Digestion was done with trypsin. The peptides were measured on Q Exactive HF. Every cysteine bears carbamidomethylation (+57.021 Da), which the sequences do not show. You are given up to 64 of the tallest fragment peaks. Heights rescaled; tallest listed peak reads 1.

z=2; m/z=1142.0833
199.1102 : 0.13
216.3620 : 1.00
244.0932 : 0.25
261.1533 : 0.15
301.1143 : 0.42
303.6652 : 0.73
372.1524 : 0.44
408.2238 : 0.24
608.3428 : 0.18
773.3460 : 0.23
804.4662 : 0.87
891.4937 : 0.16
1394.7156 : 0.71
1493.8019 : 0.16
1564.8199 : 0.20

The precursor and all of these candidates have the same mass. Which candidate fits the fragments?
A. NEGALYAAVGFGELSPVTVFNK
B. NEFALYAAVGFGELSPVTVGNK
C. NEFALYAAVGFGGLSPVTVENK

Option A, NEGALYAAVGFGELSPVTVFNK.

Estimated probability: 99%
Assigned peaks:
- y2 +NK, 261.1533
- y3 +F, 408.2238
- y5 +TV, 608.3428
- y7 +PV, 804.4662
- y8 +S, 891.4937
- y13, 1394.7156
- y14 +V, 1493.8019
- y15 +A, 1564.8199
- b2 +NE, 244.0932
- b3 +G, 301.1143
- b4 +A, 372.1524
- b8-NH3, 773.3460